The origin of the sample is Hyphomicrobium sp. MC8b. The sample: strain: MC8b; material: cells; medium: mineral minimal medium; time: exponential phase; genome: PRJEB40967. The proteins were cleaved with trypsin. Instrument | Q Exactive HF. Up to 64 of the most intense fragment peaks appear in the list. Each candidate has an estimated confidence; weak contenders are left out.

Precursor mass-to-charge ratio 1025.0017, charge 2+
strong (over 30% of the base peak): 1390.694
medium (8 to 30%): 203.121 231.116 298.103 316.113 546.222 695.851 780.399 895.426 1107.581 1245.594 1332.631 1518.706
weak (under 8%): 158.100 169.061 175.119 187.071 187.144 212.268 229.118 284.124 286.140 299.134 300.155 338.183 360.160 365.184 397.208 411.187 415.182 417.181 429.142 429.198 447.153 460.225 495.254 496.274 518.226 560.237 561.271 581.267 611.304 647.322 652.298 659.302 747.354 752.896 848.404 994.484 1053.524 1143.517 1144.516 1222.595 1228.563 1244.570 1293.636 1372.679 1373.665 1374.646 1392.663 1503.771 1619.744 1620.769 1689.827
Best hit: MVEGEIPADLVDKANEYR
Confidence: 0.99
Mass error: +0.2 ppm | Order not fixed by the main ion series: M1-V2, N15-E16
Interpreted peaks:
  169.061 internal EG-H2O
  175.119 y1
  187.071 internal EG
  203.121 a2
  229.118 internal VE
  231.116 b2
  284.124 internal PAD
  286.140 internal VEG
  298.103 internal EGE-H2O
  300.155 internal GEI
  316.113 internal EGE
  338.183 y2
  360.160 b3
  397.208 internal GEIP
  415.182 internal VEGE
  417.181 b4
  429.198 internal EGEI
  496.274 internal PADLV
  518.226 a5
  546.222 b5
  581.267 y4
  611.304 internal PADLVD
  647.322 y11(2+)
  652.298 y5
  659.302 b6
  695.851 y12(2+)
  780.399 y6
  895.426 y7
  994.484 y8
  1107.581 y9
  1222.595 y10
  1293.636 y11
  1372.679 y12-H2O
  1373.665 y12-NH3
  1390.694 y12
  1503.771 y13
  1689.827 y15